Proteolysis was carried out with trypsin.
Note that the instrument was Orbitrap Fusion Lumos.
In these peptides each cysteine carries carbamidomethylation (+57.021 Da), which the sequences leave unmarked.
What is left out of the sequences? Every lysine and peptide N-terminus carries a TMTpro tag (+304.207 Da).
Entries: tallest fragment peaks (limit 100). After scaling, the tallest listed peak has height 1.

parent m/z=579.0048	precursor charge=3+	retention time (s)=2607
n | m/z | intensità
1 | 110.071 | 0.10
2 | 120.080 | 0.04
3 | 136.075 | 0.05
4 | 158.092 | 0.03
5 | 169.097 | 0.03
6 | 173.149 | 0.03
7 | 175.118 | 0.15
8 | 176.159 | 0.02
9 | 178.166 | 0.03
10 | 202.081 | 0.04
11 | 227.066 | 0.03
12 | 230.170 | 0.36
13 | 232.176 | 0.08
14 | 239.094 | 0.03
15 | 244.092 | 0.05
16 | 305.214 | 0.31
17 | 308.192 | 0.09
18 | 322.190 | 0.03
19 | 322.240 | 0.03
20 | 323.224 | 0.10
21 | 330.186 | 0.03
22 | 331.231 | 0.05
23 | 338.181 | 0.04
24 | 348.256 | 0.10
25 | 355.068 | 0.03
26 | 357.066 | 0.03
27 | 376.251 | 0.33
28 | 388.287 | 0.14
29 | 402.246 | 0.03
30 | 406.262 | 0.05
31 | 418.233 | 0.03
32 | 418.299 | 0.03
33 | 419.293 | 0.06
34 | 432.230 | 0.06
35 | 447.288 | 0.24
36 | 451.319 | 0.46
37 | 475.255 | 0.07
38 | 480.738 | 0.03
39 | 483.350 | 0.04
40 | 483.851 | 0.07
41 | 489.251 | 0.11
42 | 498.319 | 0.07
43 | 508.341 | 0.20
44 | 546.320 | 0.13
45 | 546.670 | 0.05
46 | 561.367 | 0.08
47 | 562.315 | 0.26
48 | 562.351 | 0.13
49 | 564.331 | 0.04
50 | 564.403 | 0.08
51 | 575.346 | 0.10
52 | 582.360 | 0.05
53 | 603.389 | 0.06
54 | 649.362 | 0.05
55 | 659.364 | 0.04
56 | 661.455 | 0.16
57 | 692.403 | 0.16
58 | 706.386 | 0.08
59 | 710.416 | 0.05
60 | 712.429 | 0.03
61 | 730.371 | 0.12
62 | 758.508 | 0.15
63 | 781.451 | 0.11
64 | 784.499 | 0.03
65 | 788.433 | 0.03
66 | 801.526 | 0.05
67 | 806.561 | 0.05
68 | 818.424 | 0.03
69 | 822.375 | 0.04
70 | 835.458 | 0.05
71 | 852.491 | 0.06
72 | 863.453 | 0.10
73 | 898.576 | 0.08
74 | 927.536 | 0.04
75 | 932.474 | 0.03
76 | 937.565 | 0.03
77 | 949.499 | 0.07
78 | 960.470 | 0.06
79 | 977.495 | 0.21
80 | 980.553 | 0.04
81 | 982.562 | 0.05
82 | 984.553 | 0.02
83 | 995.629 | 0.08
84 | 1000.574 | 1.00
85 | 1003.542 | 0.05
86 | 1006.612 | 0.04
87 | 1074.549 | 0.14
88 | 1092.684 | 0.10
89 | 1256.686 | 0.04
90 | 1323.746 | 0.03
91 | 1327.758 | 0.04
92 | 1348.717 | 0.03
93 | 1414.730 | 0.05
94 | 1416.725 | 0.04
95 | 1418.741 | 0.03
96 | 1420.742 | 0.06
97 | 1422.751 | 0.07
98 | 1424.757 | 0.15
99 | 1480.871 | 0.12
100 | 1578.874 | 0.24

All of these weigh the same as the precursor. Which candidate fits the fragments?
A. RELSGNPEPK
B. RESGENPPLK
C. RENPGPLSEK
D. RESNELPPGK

Choice B, RESGENPPLK. The b and y ion matches total 1 for A, 10 for B, 1 for C and 2 for D.

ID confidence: very likely, 95%
Assigned peaks: 451.319 (y1) | 564.403 (y2) | 661.455 (y3) | 331.231 (y3++) | 758.508 (y4) | 863.453 (b5) | 432.230 (b5++) | 977.495 (b6) | 489.251 (b6++) | 1074.549 (b7) | 1256.686 (y9-H2O) | 960.470 (b6-NH3) | 480.738 (b6-NH3++) | 835.458 (a5) | 949.499 (a6) | 305.214 (tag ion)